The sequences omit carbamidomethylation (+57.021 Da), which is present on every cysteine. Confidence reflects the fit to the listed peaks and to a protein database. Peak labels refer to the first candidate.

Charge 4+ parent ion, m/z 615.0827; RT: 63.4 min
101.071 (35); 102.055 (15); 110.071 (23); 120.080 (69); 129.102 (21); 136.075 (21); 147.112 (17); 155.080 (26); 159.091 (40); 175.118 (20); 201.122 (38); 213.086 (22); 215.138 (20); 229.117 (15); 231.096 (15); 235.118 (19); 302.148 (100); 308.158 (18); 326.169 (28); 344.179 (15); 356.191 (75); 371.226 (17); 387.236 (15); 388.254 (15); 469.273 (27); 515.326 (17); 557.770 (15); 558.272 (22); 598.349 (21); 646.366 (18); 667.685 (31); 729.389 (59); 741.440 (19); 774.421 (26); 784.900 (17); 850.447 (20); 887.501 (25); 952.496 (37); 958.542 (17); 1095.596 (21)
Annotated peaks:
175.118 y1 +R
515.326 y4 +ILN
646.366 y5 +M
774.421 y6 +Q
887.501 y7 +I
958.542 y8 +A
1095.596 y9 +H
729.389 y12^2+ +PHQ
850.447 y14^2+ +IE
952.496 y16^2+ +GF
667.685 y17^3+ +P
231.096 b2 +ET
344.179 b3 +L
784.900 y13-H2O^2+
213.086 b2-H2O
326.169 b3-H2O
102.055 a1
155.080 PG internal
215.138 TL internal
235.118 PH internal
302.148 PGF internal
101.071 immonium Q
110.071 immonium H
120.080 immonium F
First choice: ETLLPGFIEPHQHAIQMILNR
Match confidence: 0.99
PTMs: none
Monoisotopic mass: 2456.2998 Da
Intensity explained: 64%
Bond coverage: 13 of 20
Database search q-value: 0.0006
Measured neutral mass: 2456.302 Da

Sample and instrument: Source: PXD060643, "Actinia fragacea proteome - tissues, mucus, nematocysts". The sample was obtained from Actinia fragacea. Experimental condition: extract: SDT buffer protein extract, trypsin digest. Digest: trypsin. The instrument used was Q Exactive HF.